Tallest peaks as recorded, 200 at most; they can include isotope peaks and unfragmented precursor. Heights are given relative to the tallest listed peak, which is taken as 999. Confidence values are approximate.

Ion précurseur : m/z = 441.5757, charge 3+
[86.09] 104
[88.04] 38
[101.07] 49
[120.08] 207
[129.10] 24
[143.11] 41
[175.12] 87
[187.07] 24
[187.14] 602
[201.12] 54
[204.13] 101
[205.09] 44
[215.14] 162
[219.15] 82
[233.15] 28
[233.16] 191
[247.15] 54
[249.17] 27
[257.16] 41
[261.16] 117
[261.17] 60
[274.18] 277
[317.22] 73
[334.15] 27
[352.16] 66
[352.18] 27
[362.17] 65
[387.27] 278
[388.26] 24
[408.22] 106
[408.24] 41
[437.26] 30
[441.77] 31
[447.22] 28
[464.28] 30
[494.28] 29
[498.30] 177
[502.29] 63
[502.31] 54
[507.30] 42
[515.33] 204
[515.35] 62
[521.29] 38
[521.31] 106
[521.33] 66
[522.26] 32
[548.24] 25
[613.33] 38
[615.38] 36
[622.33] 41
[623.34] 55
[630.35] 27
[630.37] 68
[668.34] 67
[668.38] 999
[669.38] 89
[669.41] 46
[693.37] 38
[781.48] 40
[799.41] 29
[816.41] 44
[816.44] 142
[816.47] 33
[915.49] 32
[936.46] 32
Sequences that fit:
1. FLFVDADQIVR [0.99]
Modified residues: none
Molecular formula: C62H95N15O17
Matched intensity: 35%
Organism: Homo sapiens
Neutral mass: 1321.705 Da
Assigned peaks:
175.12 y1
274.18 y2
387.27 y3
515.33 y4
630.35 y5
816.44 y7
915.49 y8
261.16 b2
408.22 b3
507.30 b4
622.33 b5
693.37 b6
936.46 b8
257.16 y2-NH3
498.30 y4-NH3
613.33 y5-NH3
799.41 y7-NH3
233.16 a2
362.17 int(FVD)
86.09 L/I immonium

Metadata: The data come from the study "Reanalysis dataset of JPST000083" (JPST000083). The biological material was derived from Homo sapiens. Recorded for this sample: strain: 414C2 induced pluripotent stem cell line; material: cells. For digestion, trypsin was used. The instrument used was TripleTOF 5600.